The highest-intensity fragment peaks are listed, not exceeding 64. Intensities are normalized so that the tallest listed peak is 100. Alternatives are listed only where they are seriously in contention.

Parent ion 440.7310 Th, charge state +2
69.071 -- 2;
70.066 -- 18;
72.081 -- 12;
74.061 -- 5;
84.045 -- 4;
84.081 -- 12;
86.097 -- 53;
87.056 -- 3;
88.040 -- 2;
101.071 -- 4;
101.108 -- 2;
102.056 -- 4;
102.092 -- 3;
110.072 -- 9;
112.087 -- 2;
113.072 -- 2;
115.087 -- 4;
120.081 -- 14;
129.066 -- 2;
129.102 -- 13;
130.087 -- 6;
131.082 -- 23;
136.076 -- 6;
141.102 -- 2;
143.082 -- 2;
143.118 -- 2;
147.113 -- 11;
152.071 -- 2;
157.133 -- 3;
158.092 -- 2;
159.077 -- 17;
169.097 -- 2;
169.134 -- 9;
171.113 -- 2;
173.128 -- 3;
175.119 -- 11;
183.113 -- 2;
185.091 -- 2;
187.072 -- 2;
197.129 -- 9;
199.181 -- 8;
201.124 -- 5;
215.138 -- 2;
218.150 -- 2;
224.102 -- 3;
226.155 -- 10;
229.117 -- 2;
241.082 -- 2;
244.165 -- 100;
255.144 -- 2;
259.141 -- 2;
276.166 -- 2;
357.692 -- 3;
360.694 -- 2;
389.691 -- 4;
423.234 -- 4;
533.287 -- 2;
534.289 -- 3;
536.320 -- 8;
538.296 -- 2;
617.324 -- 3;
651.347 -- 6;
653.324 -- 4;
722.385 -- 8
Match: SAADLFTR (99%)
Elemental formula: C38H61N11O13; Calculated mass: 879.4450 Da; Precursor mass error: +2.7 ppm; Bonds covered: 6 of 7; Protein: Translation initiation factor eIF2B subunit alpha (ZK1098.4, P34604); Location: 68-75; Observed mass: 879.447 Da
Matched peaks:
T immonium: 74.061
L/I immonium: 86.097
D immonium: 88.040
R-NH3 immonium: 112.087
F immonium: 120.081
a2: 131.082
y1-NH3: 158.092
b2: 159.077
y1: 175.119
y2-NH3: 259.141
y2: 276.166
y3: 423.234
y4: 536.320
y5: 651.347
y6: 722.385

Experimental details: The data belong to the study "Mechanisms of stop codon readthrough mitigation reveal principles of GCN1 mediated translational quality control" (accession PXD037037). Species listed for the study: Caenorhabditis elegans and Homo sapiens. enzyme=trypsin. Tandem mass spectra were obtained on Q Exactive HF by means of HCD fragmentation.